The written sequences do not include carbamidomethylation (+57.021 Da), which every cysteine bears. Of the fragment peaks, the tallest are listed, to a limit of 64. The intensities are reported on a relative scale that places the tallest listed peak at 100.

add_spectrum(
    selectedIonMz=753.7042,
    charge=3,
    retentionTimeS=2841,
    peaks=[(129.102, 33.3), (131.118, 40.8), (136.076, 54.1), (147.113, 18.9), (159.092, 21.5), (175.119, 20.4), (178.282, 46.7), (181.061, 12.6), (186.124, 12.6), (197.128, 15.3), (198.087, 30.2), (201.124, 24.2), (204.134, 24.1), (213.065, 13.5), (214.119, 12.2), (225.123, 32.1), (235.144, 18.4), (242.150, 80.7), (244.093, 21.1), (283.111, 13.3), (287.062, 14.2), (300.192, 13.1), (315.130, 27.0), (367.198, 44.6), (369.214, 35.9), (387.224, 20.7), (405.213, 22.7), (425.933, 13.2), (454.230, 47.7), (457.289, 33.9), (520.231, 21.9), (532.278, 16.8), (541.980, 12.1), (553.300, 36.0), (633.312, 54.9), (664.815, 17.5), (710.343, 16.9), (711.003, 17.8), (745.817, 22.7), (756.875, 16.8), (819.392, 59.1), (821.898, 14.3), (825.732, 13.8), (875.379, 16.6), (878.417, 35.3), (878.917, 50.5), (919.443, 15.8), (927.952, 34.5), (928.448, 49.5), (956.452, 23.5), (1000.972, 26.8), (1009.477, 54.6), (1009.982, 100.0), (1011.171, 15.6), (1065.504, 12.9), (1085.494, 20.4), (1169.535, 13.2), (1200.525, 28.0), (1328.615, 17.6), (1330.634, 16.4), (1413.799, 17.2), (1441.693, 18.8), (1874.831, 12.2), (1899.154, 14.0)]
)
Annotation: imm(Y) (136.076), imm(W) (159.092), y1 (175.119), b2-NH3 (225.123), b2 (242.150), int NEA (315.130), b3 (405.213), y4 (520.231), y5 (633.312), y10²⁺ (664.815), y12²⁺ (756.875), y6 (819.392), y14²⁺ (878.417), y14²⁺ isotope (878.917), y15-NH3²⁺ (919.443), y15²⁺ (927.952), y15²⁺ isotope (928.448), y7 (956.452), y16-NH3²⁺ (1000.972), y16²⁺ (1009.477), y16²⁺ isotope (1009.982), y8 (1085.494), y9 (1200.525), y10 (1328.615), y11 (1441.693)
Peptide: LQYVNEALKDEHWICGQR, probability 0.99
Modified residues: only the fixed ones
Backbone bonds with an ion: 13 of 17
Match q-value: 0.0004
Species: Escherichia coli
Residues the ladder does not order: L1-Q2, N5-E6, C15-Q17

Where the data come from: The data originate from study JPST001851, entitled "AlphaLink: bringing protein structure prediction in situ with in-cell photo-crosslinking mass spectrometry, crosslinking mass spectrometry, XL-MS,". The sample derives from Escherichia coli. Escherichia coli K12 cells were grown with the photo-reactive amino acid photo-leucine and UV crosslinked in vivo; the membrane fraction was digested and crosslinked peptides enriched by strong cation exchange and size-exclusion chromatography. The crosslinks serve as distance restraints for AlphaLink, a modified AlphaFold2 that integrates experimental contacts into structure prediction. The sample: run type: fraction series; strain: K12; material: cells; treatment: photo-leucine labelling and in-cell UV crosslinking; dose: 0.75 mM photo-leucine; time: 22 h growth; medium: M9 minimal medium with 0.2% glucose; extract: membrane fraction, crosslinked peptides enriched by SCX and SEC; fraction: SCX20_SEC10. Enzyme used for proteolysis: trypsin. Tandem mass spectra were obtained on Orbitrap Fusion Lumos.